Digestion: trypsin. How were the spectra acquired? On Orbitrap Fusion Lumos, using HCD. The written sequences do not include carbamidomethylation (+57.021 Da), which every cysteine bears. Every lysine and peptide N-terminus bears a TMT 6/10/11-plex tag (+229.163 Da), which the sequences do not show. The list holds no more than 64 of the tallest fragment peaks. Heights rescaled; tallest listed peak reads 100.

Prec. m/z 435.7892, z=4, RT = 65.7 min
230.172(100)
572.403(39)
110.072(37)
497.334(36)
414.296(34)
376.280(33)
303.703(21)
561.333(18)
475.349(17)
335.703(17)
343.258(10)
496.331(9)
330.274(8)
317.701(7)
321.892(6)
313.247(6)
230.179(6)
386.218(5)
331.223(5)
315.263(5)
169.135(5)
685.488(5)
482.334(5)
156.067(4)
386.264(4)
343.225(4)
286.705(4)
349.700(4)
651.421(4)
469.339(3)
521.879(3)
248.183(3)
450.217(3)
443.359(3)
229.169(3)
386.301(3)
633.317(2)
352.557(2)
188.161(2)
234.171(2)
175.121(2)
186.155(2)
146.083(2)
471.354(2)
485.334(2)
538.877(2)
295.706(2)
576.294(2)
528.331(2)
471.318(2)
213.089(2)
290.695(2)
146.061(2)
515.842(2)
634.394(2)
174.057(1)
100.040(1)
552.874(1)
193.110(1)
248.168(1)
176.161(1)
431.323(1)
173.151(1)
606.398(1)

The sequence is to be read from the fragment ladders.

The precursor at m/z 435.7892 with charge 4+ has a neutral mass of 1739.128 Da.

y series, reading in from the C-terminus, initial value water plus a proton (19.018):
y1 376.280: +357.262 = K(+229.16)
y2 475.349: +99.069 = V
y3 572.403: +97.054 = P
y4 685.488: +113.085 = L/I
What is left from the last y ion to MH+: 1054.65 = a gap that this step does not resolve

From the N-terminus, the b series, with one proton (1.007) as its origin:
b1 343.258: +342.251 = L/I with the terminal +229.16
b2 414.296: +71.038 = A
b3 561.333: +147.037 = M(+15.99)

Between the cleavages of b 561.333 and y 685.488, by the precursor mass: 494.32 = a gap that fits H + K(+229.16) (order open)

Together the steps give LAM(ox)[gap 494.32]LPVK, with each open stretch written as its mass. Mass does not tell L from I, so L stands for either.

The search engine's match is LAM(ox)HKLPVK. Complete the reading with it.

494.32 Da is HK(tmt), whose residues add up to 494.317.
Whole peptide: calculated 1739.110 Da, measured 1739.128.

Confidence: 0.99
Assignments: 376.280: y1 | 475.349: y2 | 572.403: y3 | 286.705: y3++ | 685.488: y4 | 521.879: y5++ | 295.706: y6++++ | 343.258: b1 | 414.296: b2 | 561.333: b3 | 349.700: b4++ | 528.331: b5++ | 352.557: b5+++ | 497.334: b3-CH4SO | 634.394: b4-CH4SO | 315.263: a1 | 386.301: a2 | 443.359: internal-KL-CO | 471.354: internal-KL | 110.072: imm H | 230.172: intact tag